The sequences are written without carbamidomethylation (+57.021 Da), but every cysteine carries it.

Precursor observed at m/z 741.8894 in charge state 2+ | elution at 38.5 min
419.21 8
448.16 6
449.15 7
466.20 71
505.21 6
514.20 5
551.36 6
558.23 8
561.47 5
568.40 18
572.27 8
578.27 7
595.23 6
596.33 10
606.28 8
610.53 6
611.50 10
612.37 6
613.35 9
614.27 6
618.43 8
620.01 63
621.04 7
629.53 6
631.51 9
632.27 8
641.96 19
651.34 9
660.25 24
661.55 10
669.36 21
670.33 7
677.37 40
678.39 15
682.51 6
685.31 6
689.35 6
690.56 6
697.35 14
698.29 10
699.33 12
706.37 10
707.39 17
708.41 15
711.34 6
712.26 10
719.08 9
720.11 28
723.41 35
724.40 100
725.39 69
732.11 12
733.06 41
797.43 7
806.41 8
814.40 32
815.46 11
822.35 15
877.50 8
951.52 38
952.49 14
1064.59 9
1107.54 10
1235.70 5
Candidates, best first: {"LSFAIHHATEQTK": "99%"}
Theoretical neutral mass: 1481.7627 Da
Precursor mass error: +1.1 ppm
Intensity explained: 34%
Cleavages seen: 11 of 12
Species: Thermaerobacillus caldiproteolyticus
Measured neutral mass: 1481.764 Da
Interpreted peaks:
| m/z | ion |
|---|---|
| 505.21 | y4 |
| 606.28 | y5 |
| 677.37 | y6 |
| 814.40 | y7 |
| 951.52 | y8 |
| 1064.59 | y9 |
| 568.40 | y10++ |
| 641.96 | y11++ |
| 685.31 | y12++ |
| 419.21 | b4 |
| 669.36 | b6 |
| 806.41 | b7 |
| 877.50 | b8 |
| 1107.54 | b10 |
| 1235.70 | b11 |
| 618.43 | b11++ |
| 797.43 | y7-NH3 |
| 514.20 | b5-H2O |
| 651.34 | b6-H2O |
| 733.06 | prec-H2O++ |
| 670.33 | b6 13C |
| 678.39 | y6 13C |
| 815.46 | y7 13C |
| 952.49 | y8 13C |

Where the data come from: The specimen is from Thermaerobacillus caldiproteolyticus. The sample: strain: 1A02591; material: culture supernatant (secretome); medium: casein medium (0.3% casein, 0.2% yeast extract, artificial seawater, pH 7.5); time: 12 h growth at 55°C; extract: TCA/acetone precipitated proteins, trypsin digest; genome: JAEILW000000000. For digestion, trypsin was used. Acquisition: CID on LTQ Orbitrap Elite. Fragment masses are of low resolution, good to about 0.5 m/z.